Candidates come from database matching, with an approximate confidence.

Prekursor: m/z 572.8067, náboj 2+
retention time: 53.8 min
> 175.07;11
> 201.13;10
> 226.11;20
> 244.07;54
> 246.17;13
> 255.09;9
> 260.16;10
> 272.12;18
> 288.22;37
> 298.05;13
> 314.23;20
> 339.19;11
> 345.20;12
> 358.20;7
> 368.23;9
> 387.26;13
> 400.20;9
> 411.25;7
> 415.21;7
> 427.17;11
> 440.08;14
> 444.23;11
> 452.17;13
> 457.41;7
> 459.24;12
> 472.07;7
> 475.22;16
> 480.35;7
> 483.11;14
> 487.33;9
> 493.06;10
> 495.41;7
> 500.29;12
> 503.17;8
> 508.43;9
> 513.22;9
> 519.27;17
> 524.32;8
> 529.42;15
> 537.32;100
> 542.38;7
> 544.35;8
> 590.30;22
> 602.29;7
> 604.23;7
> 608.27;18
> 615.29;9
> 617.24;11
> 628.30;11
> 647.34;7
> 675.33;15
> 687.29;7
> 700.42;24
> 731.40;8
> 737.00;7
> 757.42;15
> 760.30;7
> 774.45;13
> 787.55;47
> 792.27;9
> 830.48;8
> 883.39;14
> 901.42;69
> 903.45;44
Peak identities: 244.07 [y2 +PK], 537.32 [y5 +PPV], 700.42 [y6 +Y], 787.55 [y7 +S], 358.20 [b4], 608.27 [b6 +SY], 901.42 [b9 +PPV], 226.11 [y2-18], 427.17 [b5-18], 590.30 [b6-18], 687.29 [b7-18], 883.39 [b9-18]
Peptide candidates:
1. AASQSYPPVPK | confident
Chemical formula: C52H81N13O16 | Calculated mass: 1143.5924 Da | Precursor error: +5.6 ppm | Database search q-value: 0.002

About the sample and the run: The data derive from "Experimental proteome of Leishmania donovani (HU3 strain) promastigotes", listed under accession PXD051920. The sample originates from Leishmania donovani. Enzymatic digestion was performed using trypsin. What were the spectra measured on? LTQ Orbitrap Velos. Fragment m/z values are accurate only to about 0.5.